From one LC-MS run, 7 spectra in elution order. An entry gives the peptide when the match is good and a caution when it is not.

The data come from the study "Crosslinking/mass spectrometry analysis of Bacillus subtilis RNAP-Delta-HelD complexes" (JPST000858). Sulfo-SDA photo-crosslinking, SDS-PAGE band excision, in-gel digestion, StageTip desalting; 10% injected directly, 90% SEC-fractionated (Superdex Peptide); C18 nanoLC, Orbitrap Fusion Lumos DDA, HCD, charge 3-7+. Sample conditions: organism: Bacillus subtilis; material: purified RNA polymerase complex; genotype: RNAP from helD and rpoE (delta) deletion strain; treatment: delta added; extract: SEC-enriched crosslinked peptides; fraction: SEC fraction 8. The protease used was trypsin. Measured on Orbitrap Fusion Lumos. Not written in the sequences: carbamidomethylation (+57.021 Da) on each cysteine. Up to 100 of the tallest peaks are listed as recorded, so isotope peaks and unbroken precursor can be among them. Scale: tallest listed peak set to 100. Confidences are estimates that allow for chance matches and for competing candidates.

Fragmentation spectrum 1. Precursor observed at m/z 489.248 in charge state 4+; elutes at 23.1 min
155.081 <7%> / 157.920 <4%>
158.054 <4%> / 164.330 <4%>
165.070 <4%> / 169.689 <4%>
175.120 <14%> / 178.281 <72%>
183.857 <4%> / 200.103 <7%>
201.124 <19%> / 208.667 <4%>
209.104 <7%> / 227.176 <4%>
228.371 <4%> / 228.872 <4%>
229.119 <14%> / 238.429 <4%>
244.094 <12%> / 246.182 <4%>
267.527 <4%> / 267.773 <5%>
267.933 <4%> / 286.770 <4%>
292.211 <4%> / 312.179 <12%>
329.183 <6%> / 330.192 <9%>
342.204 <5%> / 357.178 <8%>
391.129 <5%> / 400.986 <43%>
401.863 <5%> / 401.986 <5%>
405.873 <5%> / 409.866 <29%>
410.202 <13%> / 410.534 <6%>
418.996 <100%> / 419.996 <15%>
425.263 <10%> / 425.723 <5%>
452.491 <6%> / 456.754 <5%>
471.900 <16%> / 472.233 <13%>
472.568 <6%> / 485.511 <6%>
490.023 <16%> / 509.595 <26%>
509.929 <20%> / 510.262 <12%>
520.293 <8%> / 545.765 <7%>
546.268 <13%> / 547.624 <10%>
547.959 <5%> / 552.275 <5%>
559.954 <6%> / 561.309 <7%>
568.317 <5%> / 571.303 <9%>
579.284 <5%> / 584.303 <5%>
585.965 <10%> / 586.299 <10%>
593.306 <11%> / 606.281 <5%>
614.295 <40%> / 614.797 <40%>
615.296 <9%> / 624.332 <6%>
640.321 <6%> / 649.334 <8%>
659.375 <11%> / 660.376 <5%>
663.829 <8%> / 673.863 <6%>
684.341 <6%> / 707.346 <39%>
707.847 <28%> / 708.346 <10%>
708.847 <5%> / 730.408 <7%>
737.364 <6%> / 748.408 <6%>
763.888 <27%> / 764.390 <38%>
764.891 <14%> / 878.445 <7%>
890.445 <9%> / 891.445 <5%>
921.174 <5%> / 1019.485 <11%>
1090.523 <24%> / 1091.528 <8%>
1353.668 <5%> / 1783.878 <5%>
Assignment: AGADILSVHAEACPHLHR
Confidence in the match: secure
PTMs: only the fixed ones | Matched intensity: 48% | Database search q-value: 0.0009 | Precursor neutral mass: 1952.963 Da | Order not fixed by the main ion series: A1-A3, D4-I5, A12-C13, P14-H15
Ion assignments:
175.120  y1
200.103  b3
244.094  internal GAD
312.179  y2
330.192  y5 2+
342.204  internal DIL
357.178  internal GADI
409.866  y10 3+
410.202  y10 3+ M+1
410.534  y10 3+ M+2
425.263  y3
471.900  y12 3+
472.233  y12 3+ M+1
472.568  y12 3+ M+2
509.595  y13 3+
509.929  y13 3+ M+1
510.262  y13 3+ M+2
545.765  y9 2+
614.295  y10 2+
614.797  y10 2+ M+1
615.296  y10 2+ M+2
659.375  y5
660.376  y5 M+1
663.829  y11 2+
707.346  y12 2+
707.847  y12 2+ M+1
708.346  y12 2+ M+2
708.847  y12 2+ M+3
763.888  y13 2+
764.390  y13 2+ M+1
764.891  y13 2+ M+2
890.445  y7
891.445  y7 M+1
1019.485  y8
1090.523  y9
1091.528  y9 M+1

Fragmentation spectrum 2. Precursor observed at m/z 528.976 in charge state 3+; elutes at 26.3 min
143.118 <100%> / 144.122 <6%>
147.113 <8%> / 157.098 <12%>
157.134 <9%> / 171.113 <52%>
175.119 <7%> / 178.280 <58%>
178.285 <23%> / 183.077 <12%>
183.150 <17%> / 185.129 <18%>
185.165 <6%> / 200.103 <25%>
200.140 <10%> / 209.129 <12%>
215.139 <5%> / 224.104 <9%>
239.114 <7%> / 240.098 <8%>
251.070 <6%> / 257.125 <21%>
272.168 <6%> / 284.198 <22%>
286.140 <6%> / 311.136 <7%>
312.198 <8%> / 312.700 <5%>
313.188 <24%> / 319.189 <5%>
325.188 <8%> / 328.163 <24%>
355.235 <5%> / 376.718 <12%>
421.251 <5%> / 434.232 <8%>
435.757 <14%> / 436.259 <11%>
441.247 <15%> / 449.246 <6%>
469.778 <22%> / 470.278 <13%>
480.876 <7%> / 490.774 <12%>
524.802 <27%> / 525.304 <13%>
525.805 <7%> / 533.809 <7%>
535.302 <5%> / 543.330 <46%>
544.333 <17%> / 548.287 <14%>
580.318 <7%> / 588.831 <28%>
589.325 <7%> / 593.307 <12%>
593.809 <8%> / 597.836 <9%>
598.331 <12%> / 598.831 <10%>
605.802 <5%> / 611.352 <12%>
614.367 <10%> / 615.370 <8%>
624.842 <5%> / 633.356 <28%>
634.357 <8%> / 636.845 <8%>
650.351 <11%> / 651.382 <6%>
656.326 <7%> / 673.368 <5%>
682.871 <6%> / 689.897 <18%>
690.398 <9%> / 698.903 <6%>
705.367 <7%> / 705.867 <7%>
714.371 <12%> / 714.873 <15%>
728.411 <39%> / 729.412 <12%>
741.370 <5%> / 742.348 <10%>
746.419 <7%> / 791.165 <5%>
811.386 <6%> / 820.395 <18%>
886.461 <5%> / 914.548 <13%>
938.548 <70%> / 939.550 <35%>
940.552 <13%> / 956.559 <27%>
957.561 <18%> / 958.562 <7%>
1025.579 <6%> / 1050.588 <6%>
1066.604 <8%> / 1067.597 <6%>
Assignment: no reliable match
Precursor neutral mass: 1583.906 Da

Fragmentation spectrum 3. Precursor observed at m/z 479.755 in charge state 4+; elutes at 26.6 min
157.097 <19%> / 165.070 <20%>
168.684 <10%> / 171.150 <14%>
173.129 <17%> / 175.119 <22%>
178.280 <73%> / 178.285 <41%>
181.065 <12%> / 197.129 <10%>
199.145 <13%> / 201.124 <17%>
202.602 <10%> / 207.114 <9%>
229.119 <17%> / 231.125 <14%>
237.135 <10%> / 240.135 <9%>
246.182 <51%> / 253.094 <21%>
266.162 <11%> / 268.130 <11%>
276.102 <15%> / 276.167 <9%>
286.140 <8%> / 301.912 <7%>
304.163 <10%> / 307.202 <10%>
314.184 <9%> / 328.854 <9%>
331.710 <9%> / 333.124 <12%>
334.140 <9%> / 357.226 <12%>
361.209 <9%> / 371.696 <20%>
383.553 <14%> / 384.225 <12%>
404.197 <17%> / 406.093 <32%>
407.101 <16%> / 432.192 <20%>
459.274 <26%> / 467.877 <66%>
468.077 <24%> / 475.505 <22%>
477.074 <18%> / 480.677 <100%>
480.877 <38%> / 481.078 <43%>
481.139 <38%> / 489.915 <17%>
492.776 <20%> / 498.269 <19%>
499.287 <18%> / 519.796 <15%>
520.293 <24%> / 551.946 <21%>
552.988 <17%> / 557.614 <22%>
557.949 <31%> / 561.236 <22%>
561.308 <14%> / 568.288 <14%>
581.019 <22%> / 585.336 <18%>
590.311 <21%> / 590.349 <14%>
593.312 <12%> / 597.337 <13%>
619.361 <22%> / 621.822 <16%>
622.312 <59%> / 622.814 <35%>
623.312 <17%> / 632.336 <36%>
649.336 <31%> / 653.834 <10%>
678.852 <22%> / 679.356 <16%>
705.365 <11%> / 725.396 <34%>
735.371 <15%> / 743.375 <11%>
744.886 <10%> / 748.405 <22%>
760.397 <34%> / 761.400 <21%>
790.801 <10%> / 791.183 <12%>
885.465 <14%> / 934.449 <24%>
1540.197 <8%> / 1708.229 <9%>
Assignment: none found
Precursor neutral mass: 1914.991 Da
Several fragments fit a peptide of similar m/z: M[Oxidation]QGVEIDDKHVEVM[Oxidation]VR [z=4] - y1 175.119, b2 276.102, b3 333.124, b4 432.192, y4 520.293, b5 561.236, y5 649.336, y6 748.405, y7 885.465

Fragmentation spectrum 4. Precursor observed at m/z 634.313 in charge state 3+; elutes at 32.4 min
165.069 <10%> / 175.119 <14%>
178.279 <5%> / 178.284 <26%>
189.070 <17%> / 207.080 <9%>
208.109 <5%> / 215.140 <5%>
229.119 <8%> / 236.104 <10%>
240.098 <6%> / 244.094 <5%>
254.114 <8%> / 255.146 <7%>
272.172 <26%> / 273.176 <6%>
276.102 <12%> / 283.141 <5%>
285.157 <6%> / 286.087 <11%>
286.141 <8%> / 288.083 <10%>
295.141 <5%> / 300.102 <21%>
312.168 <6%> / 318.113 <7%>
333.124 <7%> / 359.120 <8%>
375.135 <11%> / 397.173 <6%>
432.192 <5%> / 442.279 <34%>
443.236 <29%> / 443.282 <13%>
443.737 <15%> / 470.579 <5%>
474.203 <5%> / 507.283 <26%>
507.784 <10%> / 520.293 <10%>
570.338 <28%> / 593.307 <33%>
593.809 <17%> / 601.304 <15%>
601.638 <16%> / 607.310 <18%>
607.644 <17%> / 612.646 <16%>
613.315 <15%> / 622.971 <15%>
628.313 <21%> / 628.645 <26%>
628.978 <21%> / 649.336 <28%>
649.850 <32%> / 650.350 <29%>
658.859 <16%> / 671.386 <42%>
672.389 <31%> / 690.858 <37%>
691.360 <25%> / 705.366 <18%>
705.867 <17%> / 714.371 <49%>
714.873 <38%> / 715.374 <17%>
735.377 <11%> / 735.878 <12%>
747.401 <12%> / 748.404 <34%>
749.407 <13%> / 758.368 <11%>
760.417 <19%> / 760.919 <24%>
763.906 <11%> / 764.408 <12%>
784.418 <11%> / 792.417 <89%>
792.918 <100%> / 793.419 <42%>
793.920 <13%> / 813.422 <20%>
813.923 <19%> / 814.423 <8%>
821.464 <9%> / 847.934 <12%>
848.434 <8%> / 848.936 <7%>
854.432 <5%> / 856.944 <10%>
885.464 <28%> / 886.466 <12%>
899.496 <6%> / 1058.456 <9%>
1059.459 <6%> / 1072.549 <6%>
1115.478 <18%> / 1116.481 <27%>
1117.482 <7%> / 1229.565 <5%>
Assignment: MQGVEIDDKHVEVM[Oxidation]VR
Confidence in the match: favoured
Could also be: MGQVEIDDKHVEVM[Oxidation]VR (outside chance)
Two adjacent residues could be the other way round.
Precursor neutral mass: 1899.917 Da
Ion assignments (top candidate):
175.119  y1
285.157  internal QGV
286.141  internal GVE
300.102  b3-NH3
443.236  y7 2+
443.737  y7 2+ M+1
507.283  y8 2+
507.784  y8 2+ M+1
520.293  y4
628.313  precursor-H2O 3+
628.645  precursor-H2O 3+ M+1
628.978  precursor-H2O 3+ M+2
649.336  y5
748.404  y6
749.407  y6 M+1
821.464  y7-CH4SO
885.464  y7
886.466  y7 M+1

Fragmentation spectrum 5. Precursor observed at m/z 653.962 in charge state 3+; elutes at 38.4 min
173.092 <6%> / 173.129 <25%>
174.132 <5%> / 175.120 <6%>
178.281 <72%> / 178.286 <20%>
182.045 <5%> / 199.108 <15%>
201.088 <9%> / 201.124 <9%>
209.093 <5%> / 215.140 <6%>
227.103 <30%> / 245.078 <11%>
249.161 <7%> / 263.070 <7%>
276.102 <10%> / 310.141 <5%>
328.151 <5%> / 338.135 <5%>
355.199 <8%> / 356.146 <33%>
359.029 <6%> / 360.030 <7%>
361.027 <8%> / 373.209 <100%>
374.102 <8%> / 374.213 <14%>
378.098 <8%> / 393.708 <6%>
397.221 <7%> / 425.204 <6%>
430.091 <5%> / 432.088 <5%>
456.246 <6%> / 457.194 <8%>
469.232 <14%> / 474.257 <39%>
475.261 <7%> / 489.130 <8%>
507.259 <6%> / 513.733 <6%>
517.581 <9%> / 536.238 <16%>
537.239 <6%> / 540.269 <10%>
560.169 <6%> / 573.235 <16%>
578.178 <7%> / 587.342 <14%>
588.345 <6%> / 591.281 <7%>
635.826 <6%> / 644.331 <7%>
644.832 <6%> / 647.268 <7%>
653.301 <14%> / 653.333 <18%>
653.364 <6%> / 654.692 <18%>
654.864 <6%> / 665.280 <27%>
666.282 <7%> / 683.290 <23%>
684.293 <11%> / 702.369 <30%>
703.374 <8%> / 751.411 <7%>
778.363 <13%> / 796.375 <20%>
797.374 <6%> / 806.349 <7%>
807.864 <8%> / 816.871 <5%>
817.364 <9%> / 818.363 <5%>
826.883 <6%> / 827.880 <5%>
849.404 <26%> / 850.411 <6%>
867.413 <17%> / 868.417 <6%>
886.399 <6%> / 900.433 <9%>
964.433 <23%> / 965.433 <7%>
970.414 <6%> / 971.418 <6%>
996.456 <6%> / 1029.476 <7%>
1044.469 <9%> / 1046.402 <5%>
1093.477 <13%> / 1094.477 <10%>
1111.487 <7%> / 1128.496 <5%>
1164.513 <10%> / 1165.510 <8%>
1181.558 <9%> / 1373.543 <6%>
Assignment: EPTPEEIAEDM[Oxidation]DLTPEK
Confidence in the match: secure
PTMs: oxidation on M11 | Matched intensity: 61% | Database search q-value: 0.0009 | Precursor neutral mass: 1958.864 Da | Order not fixed by the main ion series: E1-P2, P15-K17
Ion assignments:
173.092  internal AE-CO
199.108  a2
201.088  internal AE
209.093  b2-H2O
215.140  internal LT
227.103  b2
245.078  internal ED
263.070  internal DM[Oxidation]
310.141  b3-H2O
328.151  b3
338.135  internal PEE-H2O
355.199  y3-H2O
356.146  internal PEE
373.209  y3
374.213  y3 M+1
378.098  internal DM[Oxidation]D
425.204  b4
456.246  y4-H2O
457.194  internal TPEE
469.232  internal PEEI
474.257  y4
475.261  y4 M+1
536.238  b5-H2O
537.239  b5-H2O M+1
540.269  internal PEEIA
587.342  y5
588.345  y5 M+1
665.280  b6-H2O
666.282  b6-H2O M+1
683.290  b6
684.293  b6 M+1
702.369  y6
703.374  y6 M+1
778.363  b7-H2O
796.375  b7
797.374  b7 M+1
807.864  y14-H2O 2+
816.871  y14 2+
849.404  y7
850.411  y7 M+1
867.413  b8
868.417  b8 M+1
900.433  y8-CH4SO
964.433  y8
965.433  y8 M+1
996.456  b9
1029.476  y9-CH4SO
1093.477  y9
1094.477  y9 M+1
1111.487  b10
1164.513  y10
1165.510  y10 M+1
1373.543  b12

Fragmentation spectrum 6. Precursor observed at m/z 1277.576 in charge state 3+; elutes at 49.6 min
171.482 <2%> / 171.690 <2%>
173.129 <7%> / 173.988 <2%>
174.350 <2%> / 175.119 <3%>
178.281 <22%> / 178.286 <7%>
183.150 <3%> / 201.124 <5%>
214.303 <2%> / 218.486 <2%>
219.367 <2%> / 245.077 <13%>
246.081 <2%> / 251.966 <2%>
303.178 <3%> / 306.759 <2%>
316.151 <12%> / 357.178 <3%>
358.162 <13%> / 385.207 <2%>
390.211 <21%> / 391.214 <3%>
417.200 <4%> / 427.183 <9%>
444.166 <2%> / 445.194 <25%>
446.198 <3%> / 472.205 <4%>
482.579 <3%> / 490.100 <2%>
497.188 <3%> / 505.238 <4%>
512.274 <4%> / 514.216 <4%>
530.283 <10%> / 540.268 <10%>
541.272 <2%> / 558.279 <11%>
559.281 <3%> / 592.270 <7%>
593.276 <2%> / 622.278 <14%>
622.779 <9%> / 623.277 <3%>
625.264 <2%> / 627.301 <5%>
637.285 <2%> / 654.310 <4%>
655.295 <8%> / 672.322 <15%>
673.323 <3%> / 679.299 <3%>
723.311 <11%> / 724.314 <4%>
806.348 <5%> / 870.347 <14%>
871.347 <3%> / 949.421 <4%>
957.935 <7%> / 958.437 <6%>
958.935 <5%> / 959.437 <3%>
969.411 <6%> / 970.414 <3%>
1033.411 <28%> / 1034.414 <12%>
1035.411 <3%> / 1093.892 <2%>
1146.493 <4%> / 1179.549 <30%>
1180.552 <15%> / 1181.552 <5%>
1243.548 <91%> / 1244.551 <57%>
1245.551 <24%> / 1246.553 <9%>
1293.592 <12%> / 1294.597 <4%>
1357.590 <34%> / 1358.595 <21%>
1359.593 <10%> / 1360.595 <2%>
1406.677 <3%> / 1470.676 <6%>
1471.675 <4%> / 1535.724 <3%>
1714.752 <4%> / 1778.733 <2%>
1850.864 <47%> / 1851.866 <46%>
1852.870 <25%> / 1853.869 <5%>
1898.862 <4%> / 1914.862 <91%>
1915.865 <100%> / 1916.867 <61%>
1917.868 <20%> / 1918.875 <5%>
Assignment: no peptide assigned
Precursor neutral mass: 3829.706 Da

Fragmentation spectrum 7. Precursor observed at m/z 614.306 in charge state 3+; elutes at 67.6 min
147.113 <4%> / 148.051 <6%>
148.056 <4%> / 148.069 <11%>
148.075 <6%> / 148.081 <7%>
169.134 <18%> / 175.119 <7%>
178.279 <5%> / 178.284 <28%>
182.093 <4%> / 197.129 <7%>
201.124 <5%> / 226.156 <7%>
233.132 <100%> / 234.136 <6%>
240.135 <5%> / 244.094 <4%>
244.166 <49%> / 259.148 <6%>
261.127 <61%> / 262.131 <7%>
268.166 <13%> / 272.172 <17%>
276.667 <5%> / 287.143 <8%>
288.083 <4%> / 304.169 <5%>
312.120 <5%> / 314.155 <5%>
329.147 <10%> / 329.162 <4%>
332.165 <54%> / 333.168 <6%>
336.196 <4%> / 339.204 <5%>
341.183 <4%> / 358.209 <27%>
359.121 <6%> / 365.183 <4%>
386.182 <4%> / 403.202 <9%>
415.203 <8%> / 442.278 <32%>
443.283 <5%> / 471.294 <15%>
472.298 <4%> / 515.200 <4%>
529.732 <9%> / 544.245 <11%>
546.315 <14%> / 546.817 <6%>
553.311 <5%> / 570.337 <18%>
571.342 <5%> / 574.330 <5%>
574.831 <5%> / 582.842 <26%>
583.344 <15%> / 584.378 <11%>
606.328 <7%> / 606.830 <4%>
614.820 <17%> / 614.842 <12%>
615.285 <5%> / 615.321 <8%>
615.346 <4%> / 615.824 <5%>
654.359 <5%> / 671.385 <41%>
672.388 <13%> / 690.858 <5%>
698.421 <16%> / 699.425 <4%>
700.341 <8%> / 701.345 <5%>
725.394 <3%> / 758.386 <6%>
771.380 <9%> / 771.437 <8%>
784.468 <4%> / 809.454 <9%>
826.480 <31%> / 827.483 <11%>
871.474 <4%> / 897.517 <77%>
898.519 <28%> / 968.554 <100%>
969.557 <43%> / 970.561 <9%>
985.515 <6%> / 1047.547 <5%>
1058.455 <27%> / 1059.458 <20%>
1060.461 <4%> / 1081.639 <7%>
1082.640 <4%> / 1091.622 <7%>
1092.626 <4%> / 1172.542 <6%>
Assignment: unassigned
Precursor neutral mass: 1839.896 Da